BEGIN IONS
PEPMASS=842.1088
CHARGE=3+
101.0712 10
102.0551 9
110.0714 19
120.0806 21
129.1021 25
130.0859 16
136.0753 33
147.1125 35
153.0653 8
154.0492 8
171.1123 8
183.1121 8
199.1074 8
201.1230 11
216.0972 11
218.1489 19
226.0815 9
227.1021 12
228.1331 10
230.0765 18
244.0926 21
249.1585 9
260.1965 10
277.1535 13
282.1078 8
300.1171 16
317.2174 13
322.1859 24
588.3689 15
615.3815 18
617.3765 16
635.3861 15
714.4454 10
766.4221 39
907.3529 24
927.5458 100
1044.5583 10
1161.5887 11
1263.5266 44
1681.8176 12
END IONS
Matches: {"IAHITVMPSDSSQLDNTVAQVVAK": "90%"}
Modifications: none
Elemental formula: C108H182N30O37S
Monoisotopic mass: 2523.3003 Da
Precursor error: +1.7 ppm
Stretches of unproven order: I1-H3, I4-V6, P8-L14, D15-T17, A19-V21
Interpreted peaks: y1 147.1125 | y2 218.1489 | y3 317.2174 | y6 615.3815 | y7 714.4454 | y10 1044.5583 | b3 322.1859 | b6 635.3861 | b7 766.4221 | y1-H2O 129.1021 | y1-NH3 130.0859 | y2-NH3 201.1230 | y22-H2O(2+) 1161.5887 | b6-H2O 617.3765 | PSD-H2O internal 282.1078 | PSD internal 300.1171 | immonium Q 101.0712 | immonium H 110.0714

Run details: Enzyme: trypsin. MS used: Q Exactive. The peak lists were processed by MaxQuant, which moves fragments of known charge to their 1+ m/z.